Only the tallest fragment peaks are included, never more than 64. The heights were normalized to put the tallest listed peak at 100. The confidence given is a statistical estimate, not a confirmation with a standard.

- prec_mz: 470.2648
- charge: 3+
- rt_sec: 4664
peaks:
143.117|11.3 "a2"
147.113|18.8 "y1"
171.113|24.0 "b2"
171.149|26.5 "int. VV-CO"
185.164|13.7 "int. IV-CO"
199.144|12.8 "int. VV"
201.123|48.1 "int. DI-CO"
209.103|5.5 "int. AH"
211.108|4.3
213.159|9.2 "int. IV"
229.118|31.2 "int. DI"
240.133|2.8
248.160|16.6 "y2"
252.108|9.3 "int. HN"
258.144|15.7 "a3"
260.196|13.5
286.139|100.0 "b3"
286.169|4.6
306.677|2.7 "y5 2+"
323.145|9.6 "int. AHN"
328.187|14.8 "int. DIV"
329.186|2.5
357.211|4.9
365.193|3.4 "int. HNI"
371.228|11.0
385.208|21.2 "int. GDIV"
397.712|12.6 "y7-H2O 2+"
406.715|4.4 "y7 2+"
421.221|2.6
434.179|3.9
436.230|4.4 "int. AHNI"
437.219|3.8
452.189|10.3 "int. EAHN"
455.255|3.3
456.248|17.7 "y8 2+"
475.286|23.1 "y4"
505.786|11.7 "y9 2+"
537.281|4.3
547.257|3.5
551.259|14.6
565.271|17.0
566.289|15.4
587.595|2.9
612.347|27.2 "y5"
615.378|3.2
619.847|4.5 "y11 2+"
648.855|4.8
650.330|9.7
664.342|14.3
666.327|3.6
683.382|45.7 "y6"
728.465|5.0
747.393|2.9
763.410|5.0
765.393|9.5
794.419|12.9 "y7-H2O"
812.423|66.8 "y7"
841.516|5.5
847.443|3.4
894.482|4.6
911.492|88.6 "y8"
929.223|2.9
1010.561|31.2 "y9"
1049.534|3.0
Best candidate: LGDIVVEAHNITK
Chance of being right: 0.99
Modified residues: none; Matched intensity: 80%; Bond coverage: 10 of 12; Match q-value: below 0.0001; Source protein: Energy-dependent translational throttle protein EttA (ettA, A0A1Z3NA05); Location: 323-335; Taxon: Bdellovibrio bacteriovorus; Precursor neutral mass: 1407.773 Da

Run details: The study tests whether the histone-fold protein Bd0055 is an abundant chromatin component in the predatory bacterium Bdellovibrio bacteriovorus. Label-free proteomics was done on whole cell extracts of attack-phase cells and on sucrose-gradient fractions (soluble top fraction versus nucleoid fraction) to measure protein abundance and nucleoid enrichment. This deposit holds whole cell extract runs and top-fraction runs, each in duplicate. The sample: organism: Bdellovibrio bacteriovorus; material: cells; extract: whole cell extract; method: Q Exactive, HCD, 120 min gradient. The digest was prepared with trypsin. Fragment ions were generated by HCD.